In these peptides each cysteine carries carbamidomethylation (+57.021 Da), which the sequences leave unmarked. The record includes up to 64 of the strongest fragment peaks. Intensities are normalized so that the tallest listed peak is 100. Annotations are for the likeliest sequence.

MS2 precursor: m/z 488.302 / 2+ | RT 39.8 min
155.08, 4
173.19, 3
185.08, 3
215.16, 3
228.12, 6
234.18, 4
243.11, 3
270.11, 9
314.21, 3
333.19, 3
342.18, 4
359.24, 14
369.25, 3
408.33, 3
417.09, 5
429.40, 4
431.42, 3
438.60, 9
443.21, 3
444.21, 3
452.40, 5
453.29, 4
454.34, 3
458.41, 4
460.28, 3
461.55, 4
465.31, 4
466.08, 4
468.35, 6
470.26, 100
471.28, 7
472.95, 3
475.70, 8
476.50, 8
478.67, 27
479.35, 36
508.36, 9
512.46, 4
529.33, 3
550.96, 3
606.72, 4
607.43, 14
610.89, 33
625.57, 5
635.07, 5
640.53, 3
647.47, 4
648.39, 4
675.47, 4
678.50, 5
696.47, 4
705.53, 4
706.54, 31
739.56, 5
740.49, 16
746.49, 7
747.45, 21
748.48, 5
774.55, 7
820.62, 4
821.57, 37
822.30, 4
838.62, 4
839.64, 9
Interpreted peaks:
| m/z | ion |
|---|---|
| 155.08 | y(1) |
| 270.11 | y(2) |
| 369.25 | y(3) |
| 468.35 | y(4) |
| 479.35 | precursor-18^2 |
| 508.36 | b(4) |
| 607.43 | b(5) |
| 696.47 | y(6) |
| 706.54 | b(6) |
| 821.57 | b(7) |
Match: LR[Label:13C(6)15N(4)]VEVVDK[Label:13C(6)15N(2)]
Posterior probability: 99%
Not ruled out: nothing close
Modified residues: a heavy SILAC label on R2 and a heavy SILAC label on K8 | Chemical formula: C30[13C]12H76N6[15N]6O13 | Calculated monoisotopic mass: 974.5879 Da | Bonds covered: 5 of 7 | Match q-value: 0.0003 | From protein: PTS system glucoside-specific EIICBA component (glcB, A6QK27) | Position in protein: 464-471 | Species: Staphylococcus aureus | Observed mass: 974.589 Da

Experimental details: Organism(s): Staphylococcus aureus subsp. aureus str. Newman. Digestion protease: trypsin. Spectra were acquired by CID fragmentation. Fragment tolerance: 0.5 m/z.